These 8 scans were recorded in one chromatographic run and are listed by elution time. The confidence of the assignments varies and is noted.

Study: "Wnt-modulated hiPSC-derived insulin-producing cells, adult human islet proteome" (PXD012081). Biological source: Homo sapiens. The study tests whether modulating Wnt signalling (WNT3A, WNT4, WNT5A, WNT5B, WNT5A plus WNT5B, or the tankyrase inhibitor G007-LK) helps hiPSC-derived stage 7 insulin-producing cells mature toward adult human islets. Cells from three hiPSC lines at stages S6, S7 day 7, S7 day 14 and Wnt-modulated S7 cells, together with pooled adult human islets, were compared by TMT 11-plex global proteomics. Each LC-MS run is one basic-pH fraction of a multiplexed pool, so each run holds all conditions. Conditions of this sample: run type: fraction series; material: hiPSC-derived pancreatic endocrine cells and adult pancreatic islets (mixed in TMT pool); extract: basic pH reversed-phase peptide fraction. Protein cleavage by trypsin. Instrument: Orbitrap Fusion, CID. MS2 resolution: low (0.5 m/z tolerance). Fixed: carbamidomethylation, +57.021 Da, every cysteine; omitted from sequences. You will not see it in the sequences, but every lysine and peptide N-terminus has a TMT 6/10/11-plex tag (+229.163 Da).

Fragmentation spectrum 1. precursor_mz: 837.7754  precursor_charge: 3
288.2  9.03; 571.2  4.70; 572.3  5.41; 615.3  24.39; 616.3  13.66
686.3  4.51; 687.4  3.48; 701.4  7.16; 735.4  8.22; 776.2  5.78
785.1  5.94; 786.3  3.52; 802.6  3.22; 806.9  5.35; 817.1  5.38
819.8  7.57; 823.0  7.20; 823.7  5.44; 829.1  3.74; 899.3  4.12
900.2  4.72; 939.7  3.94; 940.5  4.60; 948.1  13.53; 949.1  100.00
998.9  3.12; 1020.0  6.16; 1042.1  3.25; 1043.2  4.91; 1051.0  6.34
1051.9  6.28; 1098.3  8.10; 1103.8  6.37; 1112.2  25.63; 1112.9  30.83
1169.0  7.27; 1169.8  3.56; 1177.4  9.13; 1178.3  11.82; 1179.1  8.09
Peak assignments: {"288.2": "y2 +IR", "615.3": "y5 +TPE", "806.9": "y14++", "1020.0": "y18++", "572.3": "b4", "686.3": "b5 +N", "735.4": "b12++", "949.1": "b16++", "1169.0": "b20++", "1112.9": "y20++ or b19++"}
Putative peptide: GSVVNVNPTN(deam)TRPQSDTPEIR 30% or GSVVN(deam)VNPTNTRPQSDTPEIR 25% or GSVVNVNPTNTRPQ(deam)SDTPEIR 15% or GSVVNVN(deam)PTNTRPQSDTPEIR 10%
The site of the modification is ambiguous.

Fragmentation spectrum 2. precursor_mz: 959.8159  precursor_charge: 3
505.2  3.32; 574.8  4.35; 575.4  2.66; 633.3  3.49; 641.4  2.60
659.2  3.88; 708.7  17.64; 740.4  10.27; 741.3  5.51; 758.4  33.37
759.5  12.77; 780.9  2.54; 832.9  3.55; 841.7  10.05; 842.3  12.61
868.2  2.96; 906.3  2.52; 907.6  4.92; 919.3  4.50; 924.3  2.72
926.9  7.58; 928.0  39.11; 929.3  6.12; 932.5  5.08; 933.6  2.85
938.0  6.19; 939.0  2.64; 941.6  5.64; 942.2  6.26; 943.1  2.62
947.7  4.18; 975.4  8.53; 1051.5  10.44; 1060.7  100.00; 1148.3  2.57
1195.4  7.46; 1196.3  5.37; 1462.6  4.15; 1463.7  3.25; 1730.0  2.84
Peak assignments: {"505.2": "y5", "633.3": "y7 +GA", "1148.3": "y12", "574.8": "y12++", "708.7": "y15++ +PP(ox)G", "842.3": "y18++ +PP(ox)G", "926.9": "y20++ +P(ox)G", "975.4": "y21++ +P", "1060.7": "y23++ +P(ox)G", "659.2": "b4", "758.4": "b5 +V", "1195.4": "b10", "1462.6": "b13 +PP(ox)G", "1730.0": "b16 +PP(ox)G", "832.9": "y18-H2O++", "740.4": "b5-H2O", "1051.5": "y11 or y23-H2O++", "759.5": "b5 13C", "1196.3": "b10 13C", "1463.7": "b13 13C"}
Putative peptide: QTISVP(ox)GPP(ox)GPP(ox)GPP(ox)GPP(ox)GTM(ox)GASSGVR 30%

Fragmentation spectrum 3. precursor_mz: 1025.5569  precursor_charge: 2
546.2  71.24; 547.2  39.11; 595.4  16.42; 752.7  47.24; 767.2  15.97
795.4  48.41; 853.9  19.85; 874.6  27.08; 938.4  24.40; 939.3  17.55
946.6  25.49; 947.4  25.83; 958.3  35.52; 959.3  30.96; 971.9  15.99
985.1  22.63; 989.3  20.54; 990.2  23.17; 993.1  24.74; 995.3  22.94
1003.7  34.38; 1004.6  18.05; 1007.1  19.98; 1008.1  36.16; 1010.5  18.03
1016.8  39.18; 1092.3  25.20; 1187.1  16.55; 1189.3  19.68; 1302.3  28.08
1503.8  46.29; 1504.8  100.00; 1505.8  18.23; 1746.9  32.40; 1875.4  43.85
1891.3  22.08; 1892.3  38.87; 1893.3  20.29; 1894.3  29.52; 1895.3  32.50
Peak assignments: no ion series assigned
Putative peptide: no confident match

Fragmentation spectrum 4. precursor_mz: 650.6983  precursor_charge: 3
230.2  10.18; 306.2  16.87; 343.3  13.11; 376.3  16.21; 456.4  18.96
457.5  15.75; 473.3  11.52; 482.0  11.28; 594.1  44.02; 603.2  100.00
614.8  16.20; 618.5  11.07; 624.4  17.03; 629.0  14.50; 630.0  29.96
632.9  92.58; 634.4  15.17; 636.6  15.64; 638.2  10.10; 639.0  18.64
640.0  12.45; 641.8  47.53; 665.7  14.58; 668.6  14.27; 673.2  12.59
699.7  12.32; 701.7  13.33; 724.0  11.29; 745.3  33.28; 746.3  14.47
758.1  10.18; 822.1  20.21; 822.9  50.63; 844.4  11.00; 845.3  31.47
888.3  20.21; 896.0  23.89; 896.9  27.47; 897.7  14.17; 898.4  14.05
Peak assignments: {"306.2": "y2 +MR", "482.0": "y6++", "603.2": "y8++ +LE", "745.3": "b5", "673.2": "b8++ +LEK", "701.7": "b9++ +G", "758.1": "b10++ +L", "822.9": "b11++ +E", "888.3": "b12++ +M", "746.3": "b5 13C"}
Putative peptide: ASELDLEKGLEMR as its M+1 isotope 98%
Chemical formula: C78[13C]8H147N19[15N]2O27S
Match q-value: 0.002

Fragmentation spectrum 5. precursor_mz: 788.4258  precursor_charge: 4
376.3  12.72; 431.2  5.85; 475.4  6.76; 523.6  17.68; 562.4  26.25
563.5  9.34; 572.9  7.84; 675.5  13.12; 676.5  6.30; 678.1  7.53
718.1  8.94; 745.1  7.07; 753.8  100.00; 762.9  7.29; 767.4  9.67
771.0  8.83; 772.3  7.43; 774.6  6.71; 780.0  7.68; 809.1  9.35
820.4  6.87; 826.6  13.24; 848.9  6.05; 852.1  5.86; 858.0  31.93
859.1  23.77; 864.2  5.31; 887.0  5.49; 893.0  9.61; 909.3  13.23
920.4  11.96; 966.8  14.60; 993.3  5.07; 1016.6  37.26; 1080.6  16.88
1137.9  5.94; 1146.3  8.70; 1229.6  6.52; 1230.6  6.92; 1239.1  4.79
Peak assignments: {"376.3": "y1 +K", "475.4": "y2 +V", "562.4": "y3 +S", "675.5": "y4 +I", "718.1": "y11++", "767.4": "y12++ +V", "523.6": "b5++", "745.1": "b9++", "909.3": "b12++ +Q(deam)VT", "966.8": "b13++ +D", "1016.6": "b14++ +V", "1080.6": "b15++ +Q", "563.5": "y3 13C", "676.5": "y4 13C"}
Putative peptide: TEIDKPSQMQ(deam)VTDVQDNSISVK 50% or TEIDKPSQ(deam)MQVTDVQDNSISVK 35%
The site of the modification is ambiguous.

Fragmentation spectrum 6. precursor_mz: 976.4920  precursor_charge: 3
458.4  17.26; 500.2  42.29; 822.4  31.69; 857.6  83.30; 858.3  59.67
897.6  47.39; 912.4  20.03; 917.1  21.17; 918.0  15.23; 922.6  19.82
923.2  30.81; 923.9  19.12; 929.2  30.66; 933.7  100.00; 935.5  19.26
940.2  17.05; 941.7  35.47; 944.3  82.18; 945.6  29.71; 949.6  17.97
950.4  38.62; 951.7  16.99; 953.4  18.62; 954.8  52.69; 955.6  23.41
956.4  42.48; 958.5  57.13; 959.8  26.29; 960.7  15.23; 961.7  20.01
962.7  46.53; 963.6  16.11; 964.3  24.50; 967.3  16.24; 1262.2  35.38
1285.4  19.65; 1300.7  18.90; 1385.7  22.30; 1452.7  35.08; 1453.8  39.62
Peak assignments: no ion series assigned
Putative peptide: unassigned

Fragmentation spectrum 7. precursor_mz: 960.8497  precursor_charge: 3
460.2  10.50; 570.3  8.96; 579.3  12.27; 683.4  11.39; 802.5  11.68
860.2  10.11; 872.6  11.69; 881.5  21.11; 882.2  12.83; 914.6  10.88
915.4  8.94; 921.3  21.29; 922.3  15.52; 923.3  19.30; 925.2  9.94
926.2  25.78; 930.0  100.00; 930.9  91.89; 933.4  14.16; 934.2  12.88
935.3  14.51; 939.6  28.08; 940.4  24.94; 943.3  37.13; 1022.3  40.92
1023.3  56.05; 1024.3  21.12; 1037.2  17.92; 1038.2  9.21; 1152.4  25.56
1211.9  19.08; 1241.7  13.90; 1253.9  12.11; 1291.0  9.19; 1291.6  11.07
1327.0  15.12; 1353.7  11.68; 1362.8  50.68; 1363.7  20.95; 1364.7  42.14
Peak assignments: no ion series assigned
Putative peptide: no confident match

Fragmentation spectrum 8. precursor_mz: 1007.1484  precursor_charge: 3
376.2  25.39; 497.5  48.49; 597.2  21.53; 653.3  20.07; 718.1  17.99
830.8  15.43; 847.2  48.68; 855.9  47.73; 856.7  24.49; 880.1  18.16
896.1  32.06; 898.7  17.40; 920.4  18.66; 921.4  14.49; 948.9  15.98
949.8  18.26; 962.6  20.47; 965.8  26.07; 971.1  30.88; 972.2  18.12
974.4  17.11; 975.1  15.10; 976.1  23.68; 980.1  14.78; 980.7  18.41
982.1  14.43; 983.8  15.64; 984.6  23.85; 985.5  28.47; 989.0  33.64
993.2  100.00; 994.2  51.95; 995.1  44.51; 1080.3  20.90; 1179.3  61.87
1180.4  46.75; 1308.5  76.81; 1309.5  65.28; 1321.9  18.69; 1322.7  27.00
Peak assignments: {"376.2": "y1 +K", "653.3": "y3 +NY", "993.2": "y6 +PEN", "962.6": "y14++", "597.2": "b3 +GFY", "949.8": "b15++", "1322.7": "b21++", "896.1": "y5 or b6", "994.2": "y6 13C"}
Putative peptide: GFYPSDISVEWESN(deam)GQPENNYK 60% or GFYPSDISVEWESNGQPEN(deam)NYK 15%
The site of the modification is ambiguous.